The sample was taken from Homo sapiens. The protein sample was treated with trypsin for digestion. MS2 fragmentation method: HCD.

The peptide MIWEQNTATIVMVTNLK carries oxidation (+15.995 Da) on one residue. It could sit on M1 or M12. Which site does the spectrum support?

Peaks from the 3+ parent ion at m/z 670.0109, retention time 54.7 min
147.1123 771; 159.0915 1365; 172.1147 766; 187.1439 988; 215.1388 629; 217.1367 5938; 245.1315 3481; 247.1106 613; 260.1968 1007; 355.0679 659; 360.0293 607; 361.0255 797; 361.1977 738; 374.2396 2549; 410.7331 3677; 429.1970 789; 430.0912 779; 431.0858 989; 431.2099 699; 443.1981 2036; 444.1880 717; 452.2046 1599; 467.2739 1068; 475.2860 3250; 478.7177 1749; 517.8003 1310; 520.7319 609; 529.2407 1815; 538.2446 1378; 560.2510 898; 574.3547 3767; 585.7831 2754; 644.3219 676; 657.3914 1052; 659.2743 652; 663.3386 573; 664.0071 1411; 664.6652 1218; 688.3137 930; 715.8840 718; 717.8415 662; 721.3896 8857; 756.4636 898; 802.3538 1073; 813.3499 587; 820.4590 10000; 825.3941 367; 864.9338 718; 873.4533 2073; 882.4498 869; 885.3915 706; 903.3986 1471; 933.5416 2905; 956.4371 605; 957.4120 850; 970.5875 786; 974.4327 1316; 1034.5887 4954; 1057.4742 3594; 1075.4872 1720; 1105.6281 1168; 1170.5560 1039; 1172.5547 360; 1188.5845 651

y6 at 721.3896, y7 at 820.4590 and y9 at 1034.5887: consistent with M12, not with M1. Result: site M12, MIWEQNTATIVM(ox)VTNLK.

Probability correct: 0.99
Ion assignments:
ion	m/z
y7	820.4590
y6	721.3896
a2	217.1367
y9	1034.5887
y5	574.3547
y7²⁺	410.7331
b9-H2O	1057.4742
b2	245.1315
y4	475.2860
y8	933.5416
y3	374.2396
y15-H2O²⁺	873.4533
b9	1075.4872
b7	903.3986
parent-H2O³⁺	664.0071
imm. W	159.0915
b8	974.4327
y9²⁺	517.8003
y10	1105.6281
b6	802.3538
y8²⁺	467.2739
y6-CH4SO	657.3914
b10-H2O	1170.5560
y2	260.1968
int TI-CO	187.1439
b5	688.3137
y7-CH4SO	756.4636
b4	560.2510
y15²⁺	882.4498
b8-NH3	957.4120
y9-CH4SO	970.5875
y1	147.1123
y6²⁺	361.1977
y13-H2O²⁺	715.8840
int WEQ	444.1880
b7-H2O	885.3915
b3	431.2099
int TI	215.1388
int VM(ox)	247.1106
b8-H2O	956.4371